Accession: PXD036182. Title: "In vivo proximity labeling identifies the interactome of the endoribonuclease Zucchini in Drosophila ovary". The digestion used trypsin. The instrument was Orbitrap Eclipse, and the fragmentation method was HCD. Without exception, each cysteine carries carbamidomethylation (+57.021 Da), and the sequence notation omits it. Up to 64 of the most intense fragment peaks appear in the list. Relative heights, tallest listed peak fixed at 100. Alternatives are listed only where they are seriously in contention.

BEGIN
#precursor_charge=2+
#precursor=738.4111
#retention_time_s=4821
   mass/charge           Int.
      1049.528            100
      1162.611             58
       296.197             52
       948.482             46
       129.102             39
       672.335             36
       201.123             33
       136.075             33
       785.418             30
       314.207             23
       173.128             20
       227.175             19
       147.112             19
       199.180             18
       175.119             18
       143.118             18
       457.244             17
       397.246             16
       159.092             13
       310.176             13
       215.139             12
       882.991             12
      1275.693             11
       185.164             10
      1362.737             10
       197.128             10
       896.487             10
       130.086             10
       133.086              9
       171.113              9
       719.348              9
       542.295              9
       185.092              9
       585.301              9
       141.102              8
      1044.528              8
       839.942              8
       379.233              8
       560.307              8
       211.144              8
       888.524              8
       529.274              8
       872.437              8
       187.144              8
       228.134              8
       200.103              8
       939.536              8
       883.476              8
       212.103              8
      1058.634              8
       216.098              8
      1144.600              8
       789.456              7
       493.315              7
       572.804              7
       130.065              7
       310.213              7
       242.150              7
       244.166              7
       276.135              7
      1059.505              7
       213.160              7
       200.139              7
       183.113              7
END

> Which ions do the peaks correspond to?
147.112 is y1 +K; 310.176 is y2 +Y; 457.244 is y3 +F; 585.301 is y4 +Q; 672.335 is y5 +S; 785.418 is y6 +L; 948.482 is y7 +Y; 1049.528 is y8 +T; 1162.611 is y9 +L; 1275.693 is y10 +I; 1362.737 is y11 +S; 201.123 is b2 +LS; 314.207 is b3 +I; 129.102 is y1-H2O; 130.086 is y1-NH3; 1144.600 is y9-H2O; 572.804 is y9-H2O++; 183.113 is b2-H2O; 296.197 is b3-H2O; 173.128 is a2; 187.144 is int. LT-CO; 197.128 is int. LT-H2O; 199.180 is int. IL-CO; 215.139 is int. LT; 216.098 is int. SQ; 227.175 is int. IL; 276.135 is int. QF; 136.075 is imm. Y

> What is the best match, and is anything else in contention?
{"LSILTYLSQFYK": "near certain, 99%"}

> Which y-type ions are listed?
y1, y2, y3, y4, y5, y6, y7, y8, y9, y10 and y11.

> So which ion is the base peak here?
m/z 1049.528: y8, the last 8 residues (TYLSQFYK), charge 1+.

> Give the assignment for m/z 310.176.
Ion y2 is the peak at m/z 310.176: the last 2 residues (YK), charge 1+.

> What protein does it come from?
LD45758p (MICAL-like, Q9VU34), residues 102 to 113.